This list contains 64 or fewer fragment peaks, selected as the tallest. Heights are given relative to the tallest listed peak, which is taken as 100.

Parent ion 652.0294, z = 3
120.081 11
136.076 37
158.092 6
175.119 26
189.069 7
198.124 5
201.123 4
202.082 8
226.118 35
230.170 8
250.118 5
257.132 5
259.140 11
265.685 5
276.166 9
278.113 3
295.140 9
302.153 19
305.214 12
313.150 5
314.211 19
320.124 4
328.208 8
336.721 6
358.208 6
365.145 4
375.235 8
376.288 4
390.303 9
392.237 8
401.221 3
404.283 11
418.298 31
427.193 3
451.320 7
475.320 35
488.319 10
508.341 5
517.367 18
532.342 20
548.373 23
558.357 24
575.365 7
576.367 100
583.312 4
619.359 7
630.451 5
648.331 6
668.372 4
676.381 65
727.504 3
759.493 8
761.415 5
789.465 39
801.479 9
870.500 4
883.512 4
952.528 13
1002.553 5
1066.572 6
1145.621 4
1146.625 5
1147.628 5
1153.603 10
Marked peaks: y1 at 175.12, y2 at 276.17, y3 at 375.24, y4 at 488.32, y5 at 619.36, y6 at 676.38, y7 at 789.47, y8 at 952.53, y9 at 1066.57, y10 at 1153.60, b1 at 418.30, b2 at 475.32, b3 at 576.37, b5 at 801.48, b7 at 1002.55, y1-NH3 at 158.09, y2-NH3 at 259.14, y3-NH3 at 358.21, b3-H2O at 558.36, b6-H2O at 870.50, a1 at 390.30, a3 at 548.37, int. GM at 189.07, int. PQ-CO at 198.12, int. VT at 201.12, int. SN at 202.08, int. PQ at 226.12, int. NY-CO at 250.12, int. NY at 278.11, int. PQS-H2O at 295.14, int. LGM at 302.15, int. PQS at 313.15, int. SNY at 365.15, int. GMLV at 401.22, int. PQSN at 427.19, imm(Y) at 136.08, whole tag at 305.21
Candidates, best first: {"[TMTpro]-LGTPQSNYLGMLVTR": "99%"}
Mods: a TMTpro tag on the N-terminus
Precursor mass error: -0.7 ppm
Share of listed intensity explained: 76%
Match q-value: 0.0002
Protein's organism: Rattus norvegicus
Measured neutral mass: 1953.066 Da
Order taken from the database: P4-Q5
Likely interfering peptide: [TMTpro]-LVLEVAQHLGESTVR, charge 3, m/z 652.38; its peaks: b2 at 517.37, b3 at 630.45, y6 at 648.33, b4 at 759.49, y7 at 761.42

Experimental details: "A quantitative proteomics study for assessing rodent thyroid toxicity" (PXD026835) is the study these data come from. organism=Rattus norvegicus. Recorded for this sample: strain: Wistar (RjHan:WI), male; material: liver; fraction: 1. Digestion enzyme: trypsin. The instrument was Q Exactive HF, and the fragmentation method was HCD.